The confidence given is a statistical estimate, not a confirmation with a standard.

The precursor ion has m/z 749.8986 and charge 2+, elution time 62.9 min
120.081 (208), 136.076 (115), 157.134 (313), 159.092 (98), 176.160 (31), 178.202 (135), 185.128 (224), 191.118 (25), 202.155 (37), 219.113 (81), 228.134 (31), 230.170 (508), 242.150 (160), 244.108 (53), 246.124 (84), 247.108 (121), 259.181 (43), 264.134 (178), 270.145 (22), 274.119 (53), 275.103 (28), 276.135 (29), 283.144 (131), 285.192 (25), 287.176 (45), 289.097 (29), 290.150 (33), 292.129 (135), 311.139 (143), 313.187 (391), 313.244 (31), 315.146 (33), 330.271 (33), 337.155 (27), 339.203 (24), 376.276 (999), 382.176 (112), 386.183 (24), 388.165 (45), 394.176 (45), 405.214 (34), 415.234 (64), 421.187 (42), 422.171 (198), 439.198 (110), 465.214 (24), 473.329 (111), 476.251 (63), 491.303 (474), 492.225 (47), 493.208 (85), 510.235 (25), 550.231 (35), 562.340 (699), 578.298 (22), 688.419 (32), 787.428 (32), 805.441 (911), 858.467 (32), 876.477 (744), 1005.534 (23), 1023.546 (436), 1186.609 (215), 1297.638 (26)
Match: ALQYFAGWADK(+229.16) [99%]
Modifications: a TMT 6/10/11-plex tag on K11
Formula: C69[13C]4H104N15[15N]O18
Explained intensity: 83%
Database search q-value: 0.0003
Observed mass: 1497.783 Da
Order taken from the database: A1-L2, G7-W8
Assigned peaks:
imm F: 120.081
imm Y: 136.076
a2: 157.134
imm W: 159.092
b2: 185.128
internal FA-CO: 191.118
internal FA: 219.113
intact tag: 230.170
internal LQ: 242.150
internal GW: 244.108
internal QY-CO: 264.134
internal FAG: 276.135
internal YF-CO: 283.144
a3: 285.192
internal QY: 292.129
internal YF: 311.139
b3: 313.187
internal AGW: 315.146
y1: 376.276
internal YFA: 382.176
internal AGWA: 386.183
internal LQY: 405.214
internal QYF: 439.198
b4: 476.251
y2: 491.303
internal QYFA: 510.235
y3: 562.340
y5-H2O: 787.428
y5: 805.441
y6-H2O: 858.467
y6: 876.477
y7-H2O: 1005.534
y7: 1023.546
y8: 1186.609
y9-NH3: 1297.638

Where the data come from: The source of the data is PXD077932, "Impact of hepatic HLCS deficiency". Sampled organism(s): Mus musculus. Experimental condition: run type: fraction series; material: liver; genotype: Hlcs floxed; time: 24 h fasted; tmt mix: eGFP-injected control and iCre-injected Hlcs liver knockout; fraction: 8. The sample was digested using trypsin. Instrument used: Orbitrap Fusion Lumos. Fragmentation used: HCD.